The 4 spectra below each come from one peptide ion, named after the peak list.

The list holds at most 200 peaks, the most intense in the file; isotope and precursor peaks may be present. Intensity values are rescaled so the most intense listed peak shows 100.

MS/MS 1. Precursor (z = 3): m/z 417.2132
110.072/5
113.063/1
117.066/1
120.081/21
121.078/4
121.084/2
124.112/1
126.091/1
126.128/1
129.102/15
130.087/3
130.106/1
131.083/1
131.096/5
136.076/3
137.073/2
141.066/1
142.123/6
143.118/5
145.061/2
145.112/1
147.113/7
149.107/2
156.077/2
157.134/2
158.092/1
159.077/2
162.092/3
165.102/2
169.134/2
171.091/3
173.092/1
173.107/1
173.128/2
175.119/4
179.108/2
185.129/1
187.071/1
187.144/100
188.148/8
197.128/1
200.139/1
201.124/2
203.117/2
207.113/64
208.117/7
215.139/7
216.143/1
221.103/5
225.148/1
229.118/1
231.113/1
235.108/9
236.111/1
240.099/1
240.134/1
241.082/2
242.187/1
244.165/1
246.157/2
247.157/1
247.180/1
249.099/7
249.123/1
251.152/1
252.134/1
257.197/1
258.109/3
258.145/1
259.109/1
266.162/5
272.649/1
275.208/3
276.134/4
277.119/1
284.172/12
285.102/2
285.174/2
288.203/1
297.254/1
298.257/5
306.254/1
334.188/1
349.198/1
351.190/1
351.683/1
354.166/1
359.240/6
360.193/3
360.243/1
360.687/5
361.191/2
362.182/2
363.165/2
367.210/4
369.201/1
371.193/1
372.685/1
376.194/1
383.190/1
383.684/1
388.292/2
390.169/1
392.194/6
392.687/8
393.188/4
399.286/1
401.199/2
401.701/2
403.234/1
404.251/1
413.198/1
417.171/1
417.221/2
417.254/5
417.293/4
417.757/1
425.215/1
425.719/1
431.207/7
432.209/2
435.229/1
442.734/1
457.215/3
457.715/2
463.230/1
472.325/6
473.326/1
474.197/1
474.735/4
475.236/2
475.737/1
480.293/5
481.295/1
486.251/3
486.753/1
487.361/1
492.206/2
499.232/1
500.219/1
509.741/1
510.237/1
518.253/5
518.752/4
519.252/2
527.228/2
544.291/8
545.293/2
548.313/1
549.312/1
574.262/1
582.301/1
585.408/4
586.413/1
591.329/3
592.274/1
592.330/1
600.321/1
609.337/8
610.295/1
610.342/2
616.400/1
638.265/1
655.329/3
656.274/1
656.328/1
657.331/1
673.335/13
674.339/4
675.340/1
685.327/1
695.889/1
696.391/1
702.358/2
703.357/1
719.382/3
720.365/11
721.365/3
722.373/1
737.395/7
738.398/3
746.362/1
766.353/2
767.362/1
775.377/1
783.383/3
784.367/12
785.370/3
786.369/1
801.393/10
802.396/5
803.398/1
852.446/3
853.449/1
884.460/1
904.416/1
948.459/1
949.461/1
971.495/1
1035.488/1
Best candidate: TISFQELM(+15.99)HK
Confidence: confident, 99%
Precursor mass error: +0.4 ppm; Cleavages seen: 8 of 9; Protein match: RAF-like serine/threonine-protein kinase 24 (RAF24, O64768); Taxon: Arabidopsis thaliana; Measured neutral mass: 1248.618 Da
Annotation: 187.144 is a2; 207.113 is internal-SF-CO; 120.081 is Imm-F; 129.102 is y1-H2O; 673.335 is y5; 784.367 is y6-NH3; 284.172 is y2; 801.393 is y6; 235.108 is internal-SF; 544.291 is y4; 392.687 is y6-NH3²⁺; 609.337 is y5-CH4SO; 188.148 is a2 isotope; 431.207 is y3; 215.139 is b2; 737.395 is y6-CH4SO; 147.113 is y1; 208.117 is internal-SF-CO isotope; 392.194 is y6-H2O²⁺; 110.072 is Imm-H; 518.253 is y8²⁺; 480.293 is y4-CH4SO; 802.396 is y6 isotope; 266.162 is y2-H2O; 674.339 is y5 isotope; 367.210 is y3-CH4SO; 474.735 is y7²⁺; 518.752 is y8²⁺ isotope; 393.188 is y6-NH3²⁺ isotope; 276.134 is internal-FQ; 783.383 is y6-H2O; 785.370 is y6-NH3 isotope; 130.087 is y1-NH3; 258.109 is internal-QE; 486.251 is y8-CH4SO²⁺; 655.329 is y5-H2O; 738.398 is y6-CH4SO isotope; 475.236 is y7²⁺ isotope; 201.124 is internal-IS; 401.199 is y6²⁺; 173.128 is internal-IS-CO; 363.165 is internal-SFQ; 285.174 is y2 isotope; 610.342 is y5-CH4SO isotope; 545.293 is y4 isotope; 432.209 is y3 isotope; 285.102 is internal-M(+15.99)H; 121.084 is Imm-F isotope; 527.228 is internal-ELM(+15.99)H; 519.252 is y8²⁺ 2nd isotope; 492.206 is internal-SFQE; 401.701 is y6²⁺ isotope; 197.128 is b2-H2O; 486.753 is y8-CH4SO²⁺ isotope; 442.734 is y7-CH4SO²⁺; 948.459 is y7; 1035.488 is y8; 803.398 is y6 2nd isotope; 509.741 is y8-NH3²⁺; 369.201 is y6-CH4SO²⁺; 786.369 is y6-NH3 2nd isotope; 236.111 is internal-SF isotope; 884.460 is y7-CH4SO; 971.495 is y8-CH4SO; 413.198 is y3-H2O; 130.106 is y1-H2O isotope; 481.295 is y4-CH4SO isotope; 475.737 is y7²⁺ 2nd isotope; 371.193 is internal-QEL; 949.461 is y7 isotope; 272.649 is y4²⁺; 216.143 is b2 isotope; 390.169 is internal-ELM(+15.99); 240.099 is internal-QE-H2O; 675.340 is y5 2nd isotope; 656.328 is y5-H2O isotope; 510.237 is y8-NH3²⁺ isotope

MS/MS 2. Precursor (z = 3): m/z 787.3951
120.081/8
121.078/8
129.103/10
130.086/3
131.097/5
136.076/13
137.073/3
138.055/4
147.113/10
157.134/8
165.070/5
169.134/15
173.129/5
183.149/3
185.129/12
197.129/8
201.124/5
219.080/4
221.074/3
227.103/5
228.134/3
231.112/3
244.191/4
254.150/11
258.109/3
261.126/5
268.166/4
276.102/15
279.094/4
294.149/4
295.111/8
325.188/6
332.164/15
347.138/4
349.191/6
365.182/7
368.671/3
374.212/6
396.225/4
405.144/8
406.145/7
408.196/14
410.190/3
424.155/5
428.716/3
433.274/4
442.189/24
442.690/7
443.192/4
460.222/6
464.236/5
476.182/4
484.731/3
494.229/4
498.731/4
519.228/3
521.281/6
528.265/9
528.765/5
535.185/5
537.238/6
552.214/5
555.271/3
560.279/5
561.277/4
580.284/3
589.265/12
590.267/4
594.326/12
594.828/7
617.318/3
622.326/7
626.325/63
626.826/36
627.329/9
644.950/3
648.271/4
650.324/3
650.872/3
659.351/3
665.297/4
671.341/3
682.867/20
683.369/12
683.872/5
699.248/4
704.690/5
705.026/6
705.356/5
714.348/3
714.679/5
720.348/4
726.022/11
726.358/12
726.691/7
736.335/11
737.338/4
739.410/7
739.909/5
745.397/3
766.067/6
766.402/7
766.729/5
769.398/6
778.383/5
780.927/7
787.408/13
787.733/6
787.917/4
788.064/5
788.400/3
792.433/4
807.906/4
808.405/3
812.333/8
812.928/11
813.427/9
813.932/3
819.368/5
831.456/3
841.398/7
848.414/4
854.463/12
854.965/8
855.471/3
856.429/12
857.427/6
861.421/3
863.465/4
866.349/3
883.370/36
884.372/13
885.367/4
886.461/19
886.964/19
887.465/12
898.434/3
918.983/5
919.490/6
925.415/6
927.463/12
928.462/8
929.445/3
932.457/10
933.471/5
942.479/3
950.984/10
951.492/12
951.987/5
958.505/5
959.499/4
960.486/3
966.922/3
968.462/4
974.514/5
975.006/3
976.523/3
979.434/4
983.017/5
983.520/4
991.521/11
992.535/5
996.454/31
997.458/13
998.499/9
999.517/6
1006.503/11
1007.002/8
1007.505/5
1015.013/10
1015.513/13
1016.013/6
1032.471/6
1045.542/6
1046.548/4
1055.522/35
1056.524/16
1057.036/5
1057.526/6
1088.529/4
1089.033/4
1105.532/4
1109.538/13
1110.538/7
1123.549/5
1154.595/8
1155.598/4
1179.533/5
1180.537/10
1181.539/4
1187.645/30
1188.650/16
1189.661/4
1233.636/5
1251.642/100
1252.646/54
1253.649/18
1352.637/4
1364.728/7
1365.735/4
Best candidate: LAM(+15.99)QEFM(+15.99)ILPVGAASFKEAM(+15.99)K
Confidence: confident, 99%
Precursor mass error: +0.4 ppm; Cleavages seen: 19 of 20; Protein match: Bifunctional enolase 2/transcriptional activator (ENO2, P25696); Taxon: Arabidopsis thaliana; Measured neutral mass: 2359.163 Da
Annotation: 1251.642 is y12; 626.325 is y12²⁺; 1252.646 is y12 isotope; 883.370 is b7; 626.826 is y12²⁺ isotope; 1055.522 is y10; 996.454 is b8; 1187.645 is y12-CH4SO; 682.867 is y13²⁺; 886.461 is y16²⁺; 886.964 is y16²⁺ isotope; 1253.649 is y12 2nd isotope; 1188.650 is y12-CH4SO isotope; 1056.524 is y19-CH4SO²⁺; 169.134 is internal-PV-CO; 332.164 is b3; 276.102 is internal-M(+15.99)Q; 408.196 is internal-FM(+15.99)I; 787.408 is prec³⁺; 1109.538 is b9; 884.372 is b7 isotope; 997.458 is b8 isotope; 1015.513 is y18²⁺ isotope; 683.369 is y13²⁺ isotope; 726.358 is y19³⁺ isotope; 887.465 is y16²⁺ 2nd isotope; 856.429 is y7; 927.463 is y8; 854.463 is y16-CH4SO²⁺; 589.265 is b5; 594.326 is y12-CH4SO²⁺; 951.492 is y17²⁺ isotope; 185.129 is b2; 726.022 is y19³⁺; 736.335 is b6; 812.928 is y15²⁺; 991.521 is y10-CH4SO; 254.150 is internal-PVG; 1006.503 is y18-NH3²⁺; 129.103 is y1-H2O; 1015.013 is y18²⁺; 147.113 is y1; 950.984 is y17²⁺; 932.457 is b8-CH4SO; 813.427 is y15²⁺ isotope; 528.265 is y10²⁺; 998.499 is y9; 627.329 is y12²⁺ 2nd isotope; 405.144 is internal-M(+15.99)QE; 157.134 is a2; 1154.595 is y11; 854.965 is y16-CH4SO²⁺ isotope; 197.129 is internal-PV; 1007.002 is y18-NH3²⁺ isotope; 928.462 is y8 isotope; 295.111 is internal-FM(+15.99); 120.081 is Imm-F; 1364.728 is y13; 1110.538 is b9 isotope; 739.410 is y14²⁺; 365.182 is y3; 622.326 is y5; 726.691 is y19³⁺ 2nd isotope; 406.145 is internal-EFM(+15.99)-H2O; 766.402 is prec-CH4SO³⁺ isotope; 594.828 is y12-CH4SO²⁺ isotope; 780.927 is y15-CH4SO²⁺; 537.238 is internal-EFM(+15.99)I; 1057.526 is y19-CH4SO²⁺ 2nd isotope; 374.212 is internal-M(+15.99)IL; 919.490 is y17-CH4SO²⁺ isotope; 999.517 is y9 isotope; 325.188 is internal-PVGA; 1045.542 is b9-CH4SO; 769.398 is y6; 460.222 is b4; 521.281 is internal-FM(+15.99)IL; 1016.013 is y18²⁺ 2nd isotope; 857.427 is y7 isotope; 766.067 is prec-CH4SO³⁺; 787.733 is prec³⁺ isotope; 424.155 is internal-EFM(+15.99); 788.064 is prec³⁺ 2nd isotope; 464.236 is y8²⁺; 951.987 is y17²⁺ 2nd isotope; 766.729 is prec-CH4SO³⁺ 2nd isotope; 552.214 is internal-M(+15.99)QEF; 983.017 is y18-CH4SO²⁺; 819.368 is b7-CH4SO; 261.126 is internal-M(+15.99)I; 739.909 is y14²⁺ isotope; 528.765 is y10²⁺ isotope; 933.471 is b8-CH4SO isotope; 1057.036 is y19-CH4SO²⁺ isotope; 1007.505 is y18-NH3²⁺ 2nd isotope; 992.535 is y10-CH4SO isotope; 1233.636 is y12-H2O; 918.983 is y17-CH4SO²⁺; 683.872 is y13²⁺ 2nd isotope; 737.338 is b6 isotope; 792.433 is y7-CH4SO; 1155.598 is y11 isotope; 494.229 is y4; 1189.661 is y12-CH4SO 2nd isotope; 1365.735 is y13 isotope; 476.182 is internal-AM(+15.99)QE; 863.465 is y8-CH4SO; 268.166 is b3-CH4SO; 979.434 is b8-NH3; 396.225 is b4-CH4SO; 1089.033 is y19²⁺ isotope; 1046.548 is b9-CH4SO isotope; 983.520 is y18-CH4SO²⁺ isotope; 590.267 is b5 isotope; 294.149 is y2; 219.080 is internal-AM(+15.99); 347.138 is internal-AM(+15.99)Q; 1088.529 is y19²⁺; 561.277 is a5; 968.462 is a8; 885.367 is b7 2nd isotope; 788.400 is prec³⁺ 3rd isotope; 258.109 is internal-QE; 650.872 is y13-CH4SO²⁺; 942.479 is y17-NH3²⁺; 855.471 is y16-CH4SO²⁺ 2nd isotope; 130.086 is y1-NH3; 228.134 is internal-VGA; 866.349 is b7-NH3; 813.932 is y15²⁺ 2nd isotope; 617.318 is y12-H2O²⁺; 428.716 is y7²⁺

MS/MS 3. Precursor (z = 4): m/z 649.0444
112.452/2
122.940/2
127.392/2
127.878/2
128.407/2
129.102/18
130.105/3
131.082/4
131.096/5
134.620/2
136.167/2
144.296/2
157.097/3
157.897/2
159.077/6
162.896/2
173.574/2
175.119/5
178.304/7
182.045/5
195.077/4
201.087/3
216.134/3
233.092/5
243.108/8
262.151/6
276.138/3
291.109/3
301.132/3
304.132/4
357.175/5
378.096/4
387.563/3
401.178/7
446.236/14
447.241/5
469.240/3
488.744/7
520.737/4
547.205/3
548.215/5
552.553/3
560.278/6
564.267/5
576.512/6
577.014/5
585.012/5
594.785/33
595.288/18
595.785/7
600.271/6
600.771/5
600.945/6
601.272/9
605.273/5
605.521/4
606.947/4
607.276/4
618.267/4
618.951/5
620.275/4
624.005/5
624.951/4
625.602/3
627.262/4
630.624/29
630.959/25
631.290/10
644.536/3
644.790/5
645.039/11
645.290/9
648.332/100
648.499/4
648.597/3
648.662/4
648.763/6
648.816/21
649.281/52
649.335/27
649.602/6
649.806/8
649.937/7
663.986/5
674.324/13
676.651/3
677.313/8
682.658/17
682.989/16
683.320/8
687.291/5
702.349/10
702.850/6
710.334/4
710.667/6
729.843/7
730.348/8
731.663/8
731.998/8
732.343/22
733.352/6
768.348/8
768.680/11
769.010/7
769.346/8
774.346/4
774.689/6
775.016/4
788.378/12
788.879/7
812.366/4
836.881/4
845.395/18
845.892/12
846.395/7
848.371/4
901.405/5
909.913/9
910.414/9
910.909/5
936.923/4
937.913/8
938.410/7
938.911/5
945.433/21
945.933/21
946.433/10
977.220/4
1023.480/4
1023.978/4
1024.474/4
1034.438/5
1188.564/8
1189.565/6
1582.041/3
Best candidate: ASNQM(+15.99)GVAENGDSKPDSSKNNPSSR
Confidence: confident, 99%
Precursor mass error: +0.6 ppm; Cleavages seen: 17 of 24; Protein match: Protein SOSEKI 3 (SOK3, Q8GYT8); Taxon: Arabidopsis thaliana; Measured neutral mass: 2592.148 Da
Annotation: 594.785 is y11²⁺; 630.624 is y18³⁺; 630.959 is y18³⁺ isotope; 945.433 is y18²⁺; 945.933 is y18²⁺ isotope; 129.102 is internal-GV-CO; 845.395 is y16²⁺; 595.288 is y11²⁺ isotope; 682.658 is y20³⁺; 682.989 is y20³⁺ isotope; 446.236 is y4; 674.324 is y6; 788.378 is y15²⁺; 845.892 is y16²⁺ isotope; 645.039 is prec-NH3⁴⁺ isotope; 946.433 is y18²⁺ 2nd isotope; 631.290 is y24⁴⁺; 702.349 is y13²⁺; 910.414 is y17²⁺ isotope; 909.913 is y17²⁺; 645.290 is prec-NH3⁴⁺ 2nd isotope; 731.663 is y21³⁺; 683.320 is y20³⁺ 2nd isotope; 243.108 is internal-NQ; 1188.564 is y11; 731.998 is y21³⁺ isotope; 595.785 is y11²⁺ 2nd isotope; 401.178 is b4; 846.395 is y16²⁺ 2nd isotope; 488.744 is y9²⁺; 788.879 is y15²⁺ isotope; 159.077 is b2; 702.850 is y13²⁺ isotope; 262.151 is y2; 774.689 is y22³⁺ isotope; 560.278 is y5; 1189.565 is y11 isotope; 910.909 is y17²⁺ 2nd isotope; 175.119 is y1; 644.790 is prec-NH3⁴⁺; 901.405 is y17-NH3²⁺; 357.175 is internal-GVAE; 447.241 is y4 isotope; 548.215 is b5; 1024.474 is y20²⁺ 2nd isotope; 836.881 is y16-NH3²⁺; 936.923 is y18-NH3²⁺; 775.016 is y22³⁺ 2nd isotope; 607.276 is y17³⁺ isotope; 304.132 is internal-M(+15.99)GV; 1023.978 is y20²⁺ isotope; 131.082 is a2; 774.346 is y22³⁺; 606.947 is y17³⁺; 812.366 is y23³⁺; 1023.480 is y20²⁺; 130.105 is internal-GV-CO isotope; 216.134 is internal-SK; 201.087 is internal-AE; 644.536 is prec-H2O⁴⁺; 157.097 is internal-GV

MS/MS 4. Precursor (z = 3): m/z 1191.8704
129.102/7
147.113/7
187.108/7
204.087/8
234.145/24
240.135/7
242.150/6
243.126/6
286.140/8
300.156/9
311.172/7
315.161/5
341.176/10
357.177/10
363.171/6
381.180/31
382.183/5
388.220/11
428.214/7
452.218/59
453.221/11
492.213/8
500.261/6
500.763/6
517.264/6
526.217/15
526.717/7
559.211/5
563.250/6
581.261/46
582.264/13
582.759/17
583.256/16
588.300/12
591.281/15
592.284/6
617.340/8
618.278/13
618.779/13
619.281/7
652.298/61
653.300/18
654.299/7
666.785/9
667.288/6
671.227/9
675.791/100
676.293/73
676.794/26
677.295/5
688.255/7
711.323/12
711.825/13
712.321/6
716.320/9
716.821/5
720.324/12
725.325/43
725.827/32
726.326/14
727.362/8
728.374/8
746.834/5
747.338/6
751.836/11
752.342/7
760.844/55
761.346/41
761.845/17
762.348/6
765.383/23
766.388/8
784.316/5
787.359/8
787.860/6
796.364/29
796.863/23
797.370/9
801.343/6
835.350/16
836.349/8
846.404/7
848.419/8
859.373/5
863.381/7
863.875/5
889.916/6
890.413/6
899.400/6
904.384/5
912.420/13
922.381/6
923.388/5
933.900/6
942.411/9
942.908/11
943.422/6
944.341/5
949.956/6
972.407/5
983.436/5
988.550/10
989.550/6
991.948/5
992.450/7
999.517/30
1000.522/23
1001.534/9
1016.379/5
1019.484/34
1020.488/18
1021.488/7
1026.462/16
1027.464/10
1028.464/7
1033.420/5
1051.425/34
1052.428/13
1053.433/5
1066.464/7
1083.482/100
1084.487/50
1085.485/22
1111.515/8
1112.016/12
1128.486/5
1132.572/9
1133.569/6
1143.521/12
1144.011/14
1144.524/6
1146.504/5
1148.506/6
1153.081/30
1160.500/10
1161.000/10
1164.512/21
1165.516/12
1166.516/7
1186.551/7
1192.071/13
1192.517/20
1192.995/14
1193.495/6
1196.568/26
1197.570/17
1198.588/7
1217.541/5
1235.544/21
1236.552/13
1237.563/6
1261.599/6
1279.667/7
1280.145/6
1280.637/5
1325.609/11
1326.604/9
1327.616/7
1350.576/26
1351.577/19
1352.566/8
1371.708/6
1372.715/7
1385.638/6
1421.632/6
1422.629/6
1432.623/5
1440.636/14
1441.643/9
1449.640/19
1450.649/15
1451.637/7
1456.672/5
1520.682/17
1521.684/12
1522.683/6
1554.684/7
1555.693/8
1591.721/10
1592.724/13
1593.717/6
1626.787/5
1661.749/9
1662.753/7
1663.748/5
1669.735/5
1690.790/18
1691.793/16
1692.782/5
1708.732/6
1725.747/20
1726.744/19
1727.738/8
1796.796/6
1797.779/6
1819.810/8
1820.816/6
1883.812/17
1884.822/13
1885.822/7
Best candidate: M(+15.99)SKEVEDSELADVAAVSAGNNDEIGNM(+15.99)IAEAM(+15.99)SK
Confidence: confident, 99%
Precursor mass error: +2.5 ppm; Cleavages seen: 30 of 33; Protein match: Chaperonin 60 subunit beta 1, chloroplastic (CPN60B1, P21240); Taxon: Arabidopsis thaliana; Measured neutral mass: 3572.589 Da
Annotation: 675.791 is b12²⁺; 1083.482 is y10; 676.293 is b12²⁺ isotope; 652.298 is y6; 452.218 is y4; 760.844 is b14²⁺; 1084.487 is y10 isotope; 581.261 is y5; 725.325 is b13²⁺; 761.346 is b14²⁺ isotope; 1019.484 is y10-CH4SO; 1051.425 is b9; 725.827 is b13²⁺ isotope; 381.180 is y3; 796.364 is b15²⁺; 1350.576 is b12; 676.794 is b12²⁺ 2nd isotope; 1196.568 is y11; 234.145 is y2; 765.383 is y7; 796.863 is b15²⁺ isotope; 1085.485 is y10 2nd isotope; 1164.512 is b10; 1235.544 is b11; 1725.747 is y16; 1351.577 is b12 isotope; 1449.640 is b13; 1726.744 is y16 isotope; 1020.488 is y10-CH4SO isotope; 653.300 is y6 isotope; 1690.790 is b16; 1197.570 is y11 isotope; 582.759 is b10²⁺; 761.845 is b14²⁺ 2nd isotope; 1520.682 is b14; 1883.812 is y18; 1691.793 is b16 isotope; 835.350 is b7; 583.256 is b10²⁺ isotope; 1026.462 is y9; 1450.649 is b13 isotope; 591.281 is b5; 526.217 is b9²⁺; 1440.636 is y13; 726.326 is b13²⁺ 2nd isotope; 1052.428 is b9 isotope; 582.264 is y5 isotope; 1236.552 is b11 isotope; 912.420 is y8; 1884.822 is y18 isotope; 1592.724 is b15 isotope; 618.779 is b11²⁺ isotope; 618.278 is b11²⁺; 588.300 is y6-CH4SO; 720.324 is b6; 1521.684 is b14 isotope; 1165.516 is b10 isotope; 751.836 is b14-H2O²⁺; 453.221 is y4 isotope; 1325.609 is y12; 942.908 is y18²⁺ isotope; 388.220 is y4-CH4SO; 357.177 is internal-ADVA; 1027.464 is y9 isotope; 1591.721 is b15; 942.411 is y18²⁺; 1441.643 is y13 isotope; 716.320 is b13-H2O²⁺; 1132.572 is y11-CH4SO; 300.156 is internal-LAD; 797.370 is b15²⁺ 2nd isotope; 666.785 is b12-H2O²⁺; 1326.604 is y12 isotope; 1661.749 is y16-CH4SO; 766.388 is y7 isotope; 286.140 is internal-ADV; 787.359 is b15-H2O²⁺; 492.213 is b4; 1727.738 is y16 2nd isotope; 1555.693 is y14 isotope; 848.419 is y8-CH4SO; 836.349 is b7 isotope; 1819.810 is y18-CH4SO; 1352.566 is b12 2nd isotope; 1028.464 is y9 2nd isotope; 1021.488 is y10-CH4SO 2nd isotope; 1662.753 is y16-CH4SO isotope; 1885.822 is y18 2nd isotope; 619.281 is b11²⁺ 2nd isotope; 147.113 is y1; 1554.684 is y14; 428.214 is b4-CH4SO; 752.342 is b14-H2O²⁺ isotope; 1327.616 is y12 2nd isotope; 1451.637 is b13 2nd isotope; 1166.516 is b10 2nd isotope; 654.299 is y6 2nd isotope; 863.381 is y16²⁺; 526.717 is b9²⁺ isotope; 187.108 is internal-VS; 1066.464 is y10-NH3; 129.102 is y1-H2O; 992.450 is y19²⁺ isotope; 1198.588 is y11 2nd isotope; 1385.638 is b13-CH4SO; 787.860 is b15-H2O²⁺ isotope; 1237.563 is b11 2nd isotope; 1796.796 is y17; 242.150 is internal-VAA; 922.381 is b8; 563.250 is y5-H2O; 943.422 is y18²⁺ 2nd isotope; 592.284 is b5 isotope; 667.288 is b12-H2O²⁺ isotope; 933.900 is y18-NH3²⁺; 1133.569 is y11-CH4SO isotope; 517.264 is y5-CH4SO; 1593.717 is b15 2nd isotope; 363.171 is b3; 1797.779 is y17 isotope; 1261.599 is y12-CH4SO; 1422.629 is y13-H2O; 1820.816 is y18-CH4SO isotope; 1522.683 is b14 2nd isotope; 1708.732 is y16-NH3; 1421.632 is a13; 762.348 is b14²⁺ 3rd isotope; 1692.782 is b16 2nd isotope; 1217.541 is b11-H2O; 677.295 is b12²⁺ 3rd isotope; 1432.623 is b13-NH3; 716.821 is b13-H2O²⁺ isotope; 1663.748 is y16-CH4SO 2nd isotope; 1053.433 is b9 2nd isotope; 983.436 is y19-NH3²⁺; 1033.420 is b9-H2O; 863.875 is y16²⁺ isotope; 991.948 is y19²⁺; 923.388 is b8 isotope; 1456.672 is b14-CH4SO; 1146.504 is b10-H2O; 1626.787 is b16-CH4SO; 382.183 is y3 isotope

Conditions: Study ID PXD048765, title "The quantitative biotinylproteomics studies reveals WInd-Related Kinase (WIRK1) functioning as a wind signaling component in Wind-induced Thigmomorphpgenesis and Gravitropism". The analysed material came from Arabidopsis thaliana. Instrument for these spectra: Orbitrap Fusion Lumos.